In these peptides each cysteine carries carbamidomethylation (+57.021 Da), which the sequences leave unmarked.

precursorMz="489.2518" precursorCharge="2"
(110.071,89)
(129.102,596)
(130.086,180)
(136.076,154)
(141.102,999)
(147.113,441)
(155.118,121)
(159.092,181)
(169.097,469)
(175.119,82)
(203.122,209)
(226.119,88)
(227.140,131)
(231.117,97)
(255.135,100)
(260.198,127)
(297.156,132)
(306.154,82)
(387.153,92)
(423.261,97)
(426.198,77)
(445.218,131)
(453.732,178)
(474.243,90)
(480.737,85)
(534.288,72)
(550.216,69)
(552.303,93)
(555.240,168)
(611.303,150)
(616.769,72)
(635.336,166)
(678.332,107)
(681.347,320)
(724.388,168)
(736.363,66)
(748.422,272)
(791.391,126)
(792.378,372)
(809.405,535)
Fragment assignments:
- 129.102: y1-H2O
- 130.086: y1-NH3
- 136.076: imm Y
- 141.102: a2
- 147.113: y1
- 169.097: b2
- 260.198: y2
- 297.156: b3
- 387.153: internal QEE
- 423.261: y3
- 426.198: b4
- 480.737: prec-NH3²⁺
- 534.288: y4-H2O
- 550.216: internal QEEY
- 552.303: y4
- 555.240: b5
- 681.347: y5
- 791.391: y6-H2O
- 792.378: y6-NH3
- 809.405: y6
Candidate peptides:
#1 [Delta:H(2)C(2)]-AAQEEYIK [85%]
Precursor mass error: +2.5 ppm
Share of listed intensity explained: 67%
Bonds covered: 6 of 7
Measured neutral mass: 976.489 Da
Residues the ladder does not order: A1-A2

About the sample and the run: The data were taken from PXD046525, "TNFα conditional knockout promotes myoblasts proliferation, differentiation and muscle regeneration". Taxon: Mus musculus. Conditions of this sample: material: primary myoblasts; genotype: floxed control (Tnf flox); time: 2 days differentiation; extract: nuclear protein fraction. Digestion enzyme: trypsin. The spectra come from Orbitrap Exploris 480, and fragmentation was by HCD.